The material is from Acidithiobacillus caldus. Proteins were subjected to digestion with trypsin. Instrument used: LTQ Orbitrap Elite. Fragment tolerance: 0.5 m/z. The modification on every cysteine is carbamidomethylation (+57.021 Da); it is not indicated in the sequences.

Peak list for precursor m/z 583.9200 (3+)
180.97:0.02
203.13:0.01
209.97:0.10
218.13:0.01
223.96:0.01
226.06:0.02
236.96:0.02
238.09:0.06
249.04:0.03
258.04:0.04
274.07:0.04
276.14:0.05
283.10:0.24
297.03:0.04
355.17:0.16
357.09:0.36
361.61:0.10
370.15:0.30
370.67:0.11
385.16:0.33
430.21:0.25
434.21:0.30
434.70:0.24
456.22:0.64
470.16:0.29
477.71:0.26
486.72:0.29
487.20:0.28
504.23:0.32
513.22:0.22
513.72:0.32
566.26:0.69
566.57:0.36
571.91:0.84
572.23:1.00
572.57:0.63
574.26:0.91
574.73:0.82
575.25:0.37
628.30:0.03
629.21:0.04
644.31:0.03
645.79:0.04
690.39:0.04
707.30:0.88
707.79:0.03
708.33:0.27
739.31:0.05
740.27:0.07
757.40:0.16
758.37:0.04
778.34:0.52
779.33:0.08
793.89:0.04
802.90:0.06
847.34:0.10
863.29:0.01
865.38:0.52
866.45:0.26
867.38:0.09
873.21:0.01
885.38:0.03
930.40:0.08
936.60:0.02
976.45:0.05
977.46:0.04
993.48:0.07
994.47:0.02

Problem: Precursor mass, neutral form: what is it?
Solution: 1748.738 Da [(m/z − 1.00728) × 3].

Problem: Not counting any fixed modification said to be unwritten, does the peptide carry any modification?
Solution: The answer is no.

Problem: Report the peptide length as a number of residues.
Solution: Number of residues: 15.

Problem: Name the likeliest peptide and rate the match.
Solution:
- ENRDNQQSADGMQEK, probability 0.99

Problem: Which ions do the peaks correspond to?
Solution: 276.14 (y2), 434.21 (b7-H2O²⁺), 477.71 (b8-H2O²⁺), 486.72 (b8²⁺), 513.22 (b9-H2O²⁺), 629.21 (b5), 707.30 (y6), 739.31 (b6-H2O), 740.27 (b6-NH3), 757.40 (b6), 758.37 (b6 13C), 778.34 (y7), 779.33 (y7 13C), 847.34 (y8-H2O), 865.38 (y8), 866.45 (y8 13C), 885.38 (b7), 976.45 (y9-NH3), 977.46 (y9-NH3 13C), 993.48 (y9), 994.47 (y9 13C)

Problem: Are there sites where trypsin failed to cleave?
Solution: 1, on the C-terminal side of R3.

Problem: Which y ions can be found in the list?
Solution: y2, y6, y7, y8 and y9.